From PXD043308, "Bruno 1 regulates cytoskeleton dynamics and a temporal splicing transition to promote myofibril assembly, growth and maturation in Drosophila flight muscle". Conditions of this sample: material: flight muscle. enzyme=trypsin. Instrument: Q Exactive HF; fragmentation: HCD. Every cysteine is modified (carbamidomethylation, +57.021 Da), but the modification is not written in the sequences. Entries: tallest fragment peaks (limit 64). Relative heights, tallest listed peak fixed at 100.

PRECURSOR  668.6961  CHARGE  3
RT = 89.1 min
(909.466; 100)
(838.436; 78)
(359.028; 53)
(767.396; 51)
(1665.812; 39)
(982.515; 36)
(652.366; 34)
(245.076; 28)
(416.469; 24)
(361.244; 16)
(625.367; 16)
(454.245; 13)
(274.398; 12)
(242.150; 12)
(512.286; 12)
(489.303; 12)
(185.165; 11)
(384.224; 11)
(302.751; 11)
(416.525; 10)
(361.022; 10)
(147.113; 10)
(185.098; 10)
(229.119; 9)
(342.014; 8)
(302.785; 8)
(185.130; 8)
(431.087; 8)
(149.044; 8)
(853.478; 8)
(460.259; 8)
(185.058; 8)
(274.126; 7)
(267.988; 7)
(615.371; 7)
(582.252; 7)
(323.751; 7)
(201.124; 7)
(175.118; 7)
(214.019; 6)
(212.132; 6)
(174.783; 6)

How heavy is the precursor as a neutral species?
Neutral mass = 3 × (m/z − 1.00728) = 2003.066 Da.

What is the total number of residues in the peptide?
Number of residues: 18.

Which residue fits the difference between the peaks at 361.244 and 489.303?
Observed difference: 128.059. Matching residue: glutamine (Q). Residue mass: 128.059.

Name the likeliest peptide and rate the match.
AALQQILDEIAADYQTLK (0.99)

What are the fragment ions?
147.113: y1
185.130: internal-AL
201.124: internal-LD-CO
229.119: internal-LD
242.150: internal-LQ
245.076: internal-DE
361.244: y3
384.224: b4
489.303: y4
512.286: b5
625.367: b6
652.366: y5
767.396: y6
838.436: y7
853.478: b8
909.466: y8
982.515: b9

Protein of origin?
Muscle-specific protein 300 kDa (Msp300, M9MRD1), residues 7111 to 7128.